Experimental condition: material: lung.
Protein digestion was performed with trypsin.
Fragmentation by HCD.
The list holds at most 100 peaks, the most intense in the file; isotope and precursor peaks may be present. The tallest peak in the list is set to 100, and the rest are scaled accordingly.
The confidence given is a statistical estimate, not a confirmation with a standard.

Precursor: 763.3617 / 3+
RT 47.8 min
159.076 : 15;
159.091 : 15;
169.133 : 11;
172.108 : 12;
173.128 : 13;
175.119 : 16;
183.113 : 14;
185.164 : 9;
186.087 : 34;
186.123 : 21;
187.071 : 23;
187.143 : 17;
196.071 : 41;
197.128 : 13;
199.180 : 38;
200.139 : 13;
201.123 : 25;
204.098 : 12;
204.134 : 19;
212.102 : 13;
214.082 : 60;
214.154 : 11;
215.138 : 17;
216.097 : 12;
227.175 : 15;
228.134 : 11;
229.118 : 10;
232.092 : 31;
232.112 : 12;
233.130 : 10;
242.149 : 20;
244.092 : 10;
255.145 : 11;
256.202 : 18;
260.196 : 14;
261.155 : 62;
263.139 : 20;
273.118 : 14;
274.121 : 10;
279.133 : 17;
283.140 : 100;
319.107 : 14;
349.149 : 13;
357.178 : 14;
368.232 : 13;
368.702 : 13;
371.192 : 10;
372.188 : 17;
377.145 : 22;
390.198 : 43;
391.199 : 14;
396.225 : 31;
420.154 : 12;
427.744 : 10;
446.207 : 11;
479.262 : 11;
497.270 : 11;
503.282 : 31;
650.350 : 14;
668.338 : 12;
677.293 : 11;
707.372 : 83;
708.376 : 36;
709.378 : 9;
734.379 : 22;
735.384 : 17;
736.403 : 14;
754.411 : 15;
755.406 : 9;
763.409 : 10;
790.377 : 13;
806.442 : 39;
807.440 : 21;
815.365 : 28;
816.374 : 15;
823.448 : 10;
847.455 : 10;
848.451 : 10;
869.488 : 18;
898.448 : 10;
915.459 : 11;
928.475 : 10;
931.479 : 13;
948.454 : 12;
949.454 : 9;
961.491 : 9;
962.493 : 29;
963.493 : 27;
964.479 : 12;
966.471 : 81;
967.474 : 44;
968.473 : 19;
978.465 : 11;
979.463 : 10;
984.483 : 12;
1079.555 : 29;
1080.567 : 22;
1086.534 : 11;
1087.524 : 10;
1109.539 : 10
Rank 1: (+57.02)-SSYPGQITGNM(+15.99)IC(+57.02)VGFLEGGK (0.70); anything else (0.30)
Neutral mass: 2287.063 Da
Fragment annotation: 186.123 is y2-H2O, 204.098 is a2, 204.134 is y2, 214.082 is b2-H2O, 232.092 is b2, 244.092 is int EGG, 261.155 is y3, 273.118 is int TGN, 283.140 is int PGQ, 319.107 is int GNM(+15.99), 357.178 is int LEGG, 372.188 is y4-H2O, 377.145 is b3-H2O, 390.198 is y4, 391.199 is y4 isotope, 396.225 is int PGQI, 420.154 is int TGNM(+15.99), 446.207 is int YPGQ, 497.270 is int PGQIT, 503.282 is y5, 650.350 is y6, 677.293 is b6, 707.372 is y7, 708.376 is y7 isotope, 709.378 is y7 2nd isotope, 790.377 is b7, 806.442 is y8, 807.440 is y8 isotope, 966.471 is y9, 967.474 is y9 isotope, 968.473 is y9 2nd isotope, 1079.555 is y10, 1080.567 is y10 isotope